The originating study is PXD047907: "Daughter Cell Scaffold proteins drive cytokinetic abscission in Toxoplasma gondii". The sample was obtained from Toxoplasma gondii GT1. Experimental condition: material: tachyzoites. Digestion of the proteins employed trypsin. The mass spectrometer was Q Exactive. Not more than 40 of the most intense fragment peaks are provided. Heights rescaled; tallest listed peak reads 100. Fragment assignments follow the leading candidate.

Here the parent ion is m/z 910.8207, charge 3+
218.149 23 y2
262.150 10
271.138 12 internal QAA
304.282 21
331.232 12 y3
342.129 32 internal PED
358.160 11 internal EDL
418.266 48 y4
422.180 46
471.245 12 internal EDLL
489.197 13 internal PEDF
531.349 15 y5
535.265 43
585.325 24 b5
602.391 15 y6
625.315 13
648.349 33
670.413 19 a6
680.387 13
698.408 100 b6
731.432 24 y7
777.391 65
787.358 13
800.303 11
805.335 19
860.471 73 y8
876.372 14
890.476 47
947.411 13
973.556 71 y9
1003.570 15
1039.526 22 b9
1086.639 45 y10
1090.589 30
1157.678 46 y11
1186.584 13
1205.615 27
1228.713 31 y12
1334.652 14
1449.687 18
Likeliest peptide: KVEDLLPEDFSTQAALLEEALSIAK, probability 99%
Modified residues: none
Chemical formula: C122H200N28O42
Explained intensity: 57%
Protein: Hsp70-binding protein 1 (TGGT1_273905, S7WCI7)
Protein positions: 319-343
Protein's organism: Toxoplasma gondii
Measured neutral mass: 2729.440 Da
Order taken from the database: K1-L5, P7-D9, F10-Q13, A24-K25